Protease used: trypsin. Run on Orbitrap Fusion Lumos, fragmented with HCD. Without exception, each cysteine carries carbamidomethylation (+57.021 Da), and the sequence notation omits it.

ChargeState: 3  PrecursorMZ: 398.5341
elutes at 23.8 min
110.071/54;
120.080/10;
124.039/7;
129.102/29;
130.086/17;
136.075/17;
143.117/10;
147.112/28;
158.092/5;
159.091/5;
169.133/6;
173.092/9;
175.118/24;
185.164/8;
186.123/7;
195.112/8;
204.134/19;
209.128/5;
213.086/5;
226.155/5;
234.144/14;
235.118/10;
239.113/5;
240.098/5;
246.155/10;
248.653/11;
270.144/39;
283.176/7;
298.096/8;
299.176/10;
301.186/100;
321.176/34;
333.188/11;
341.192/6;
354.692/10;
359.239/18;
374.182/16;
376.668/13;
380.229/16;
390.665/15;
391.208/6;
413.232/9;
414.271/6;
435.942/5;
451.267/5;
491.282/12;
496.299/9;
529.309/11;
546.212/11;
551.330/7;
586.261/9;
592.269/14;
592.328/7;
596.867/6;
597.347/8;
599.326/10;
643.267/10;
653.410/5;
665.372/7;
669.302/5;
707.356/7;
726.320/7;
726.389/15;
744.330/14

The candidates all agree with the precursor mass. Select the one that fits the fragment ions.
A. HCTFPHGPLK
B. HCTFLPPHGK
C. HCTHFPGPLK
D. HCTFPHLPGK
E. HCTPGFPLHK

Choose D, HCTFPHLPGK. The b and y ions that match come to 7 for A, 5 for B, 4 for C, 9 for D and 2 for E.

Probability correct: 0.99
Fragment assignments:
imm(H) 110.071
imm(F) 120.080
y1-H2O 129.102
y1-NH3 130.086
y1 147.112
y2-H2O 186.123
y2 204.134
y3-H2O 283.176
b2 298.096
y3 301.186
b6²⁺ 390.665
y4 414.271
b4 546.212
y5 551.330
b5 643.267